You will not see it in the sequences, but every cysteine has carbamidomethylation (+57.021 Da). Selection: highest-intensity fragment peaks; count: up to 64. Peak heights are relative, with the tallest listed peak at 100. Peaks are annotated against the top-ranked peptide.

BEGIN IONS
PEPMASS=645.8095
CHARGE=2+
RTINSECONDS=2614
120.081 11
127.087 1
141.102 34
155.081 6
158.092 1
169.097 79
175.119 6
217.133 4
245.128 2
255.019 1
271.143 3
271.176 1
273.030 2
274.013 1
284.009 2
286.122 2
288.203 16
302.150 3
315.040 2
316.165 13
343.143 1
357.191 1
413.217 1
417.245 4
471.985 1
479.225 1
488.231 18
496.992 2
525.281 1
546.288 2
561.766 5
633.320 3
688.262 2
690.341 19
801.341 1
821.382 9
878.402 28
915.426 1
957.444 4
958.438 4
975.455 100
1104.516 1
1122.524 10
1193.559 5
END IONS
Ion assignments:
y1 +R	175.119
y2 +L	288.203
y3 +E	417.245
y4 +E	546.288
y5 +S	633.320
y6 +G	690.341
y7 +M	821.382
y8 +G	878.402
y9 +P	975.455
y9^2	488.231
y10 +F	1122.524
y10^2	561.766
y11 +A	1193.559
b2 +PA	169.097
b3 +F	316.165
b4 +P	413.217
y1-17	158.092
y2-17	271.176
y9-18	957.444
y9-18^2	479.225
y10-18	1104.516
a2	141.102
internal-PG-28	127.087
internal-PG	155.081
internal-FP-28	217.133
internal-FP	245.128
internal-PGM	286.122
internal-FPG	302.150
internal-PGMG	343.143
immonium F	120.081
y9-18 M+1	958.438
Sequences that fit:
- PAFPGMGSEELR, high, 99%
Modified residues: none; Formula: C56H87N15O18S; Error: -2.3 ppm; Share of listed intensity explained: 95%; Bond coverage: 11 of 11; Protein: Baculoviral IAP repeat-containing protein 7 (BIRC7, Q96CA5); Protein positions: 79-90; Measured neutral mass: 1289.604 Da; Residues whose order the peaks leave open: none

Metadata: Sample origin: Homo sapiens. Fragment ions were generated by HCD.